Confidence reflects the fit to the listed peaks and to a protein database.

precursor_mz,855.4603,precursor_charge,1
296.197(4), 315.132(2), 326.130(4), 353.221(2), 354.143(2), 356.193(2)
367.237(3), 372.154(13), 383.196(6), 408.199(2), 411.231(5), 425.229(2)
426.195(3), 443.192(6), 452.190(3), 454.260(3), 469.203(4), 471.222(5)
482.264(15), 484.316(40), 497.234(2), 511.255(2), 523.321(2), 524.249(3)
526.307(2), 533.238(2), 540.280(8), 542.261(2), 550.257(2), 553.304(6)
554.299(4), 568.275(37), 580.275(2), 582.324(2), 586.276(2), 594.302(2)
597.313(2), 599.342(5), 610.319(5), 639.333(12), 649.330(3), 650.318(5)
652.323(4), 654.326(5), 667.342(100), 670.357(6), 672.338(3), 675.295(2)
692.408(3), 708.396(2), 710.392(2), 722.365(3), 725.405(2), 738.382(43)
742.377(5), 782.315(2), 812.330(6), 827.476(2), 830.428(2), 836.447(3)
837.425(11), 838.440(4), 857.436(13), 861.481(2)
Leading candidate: GQADPVVAV (confident)
Formula: C37H62N10O13 | Theoretical neutral mass: 854.4498 Da | Error: +3.8 ppm | Matched intensity: 63% | Bond coverage: 6 of 8 | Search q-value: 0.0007 | Protein: Huntingtin (HTT, P42858) | Organism: Homo sapiens
Ion assignments: y_5 = 484.316; y_6 = 599.342; b_4 = 372.154; b_5 = 469.203; b_6 = 568.275; b_7 = 667.342; b_8 = 738.382; b_4-H2O = 354.143; b_6-H2O = 550.257; b_7-H2O = 649.330; b_7-NH3 = 650.318; a_6 = 540.280; a_8 = 710.392; p-NH3 = 838.440; int PVV = 296.197; int QAD = 315.132; int PVVA = 367.237; int ADPV = 383.196; int DPVV = 411.231

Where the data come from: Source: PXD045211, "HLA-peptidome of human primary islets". The biological material was derived from Homo sapiens. Experimental condition: material: pancreatic islets; clinical group: non-diabetic donor; treatment: none (untreated); extract: HLA class I-bound peptides (W6/32 immunoprecipitation). The peptides were analyzed without enzymatic digestion. The instrument was timsTOF SCP.